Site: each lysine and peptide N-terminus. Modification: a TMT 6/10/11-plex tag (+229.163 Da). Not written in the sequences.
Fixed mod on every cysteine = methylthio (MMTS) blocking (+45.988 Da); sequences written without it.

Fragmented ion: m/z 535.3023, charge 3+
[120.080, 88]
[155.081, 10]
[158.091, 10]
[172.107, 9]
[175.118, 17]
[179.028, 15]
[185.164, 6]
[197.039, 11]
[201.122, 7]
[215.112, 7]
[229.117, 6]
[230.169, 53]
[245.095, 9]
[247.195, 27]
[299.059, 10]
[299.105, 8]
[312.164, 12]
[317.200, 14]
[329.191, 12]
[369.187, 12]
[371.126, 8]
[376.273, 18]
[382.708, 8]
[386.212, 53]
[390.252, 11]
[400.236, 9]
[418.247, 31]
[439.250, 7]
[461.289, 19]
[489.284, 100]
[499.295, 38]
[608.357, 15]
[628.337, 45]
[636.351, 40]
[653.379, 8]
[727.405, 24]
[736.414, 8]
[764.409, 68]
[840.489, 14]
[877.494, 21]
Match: STAFQLVELGPGR (prob. 0.99)
Mods: only the fixed ones
Chemical formula: C69[13C]4H119N18[15N]O21
Calculated mass: 1602.8932 Da
Intensity explained: 84%
Bonds covered: 11 of 12
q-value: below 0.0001
Source protein: Protein arginine methyltransferase NDUFAF7, mitochondrial (Ndufaf7, Q5XI79)
Location: 110-122
Observed mass: 1602.885 Da
Order taken from the database: P11-G12
Labelled peaks: immonium F at 120.080, internal-GP at 155.081, y1-NH3+ at 158.091, y1+ at 175.118, internal-VE-CO at 201.122, y2-NH3+ at 215.112, internal-VE at 229.117, intact tag at 230.169, y3-NH3+ at 312.164, b1+ at 317.200, y3+ at 329.191, y4-NH3+ at 369.187, y4+ at 386.212, a2+ at 390.252, b2-H2O+ at 400.236, b2+ at 418.247, a3+ at 461.289, b3+ at 489.284, y5+ at 499.295, a4+ at 608.357, y6+ at 628.337, b4+ at 636.351, y7+ at 727.405, a5+ at 736.414, b5+ at 764.409, y8+ at 840.489, b6+ at 877.494

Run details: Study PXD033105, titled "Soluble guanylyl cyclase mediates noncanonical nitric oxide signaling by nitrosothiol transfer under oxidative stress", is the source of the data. Organisms in this study: Mus musculus and Rattus norvegicus. Proteins digested with trypsin, TMT 10-plex labelled, pooled, high-pH RP fractionated; biotinylated (formerly S-nitrosated) peptides enriched by avidin affinity; nano-LC C18 on Orbitrap, data-dependent CID MS/MS. The digest was prepared with trypsin. MS/MS acquired on Q Exactive HF.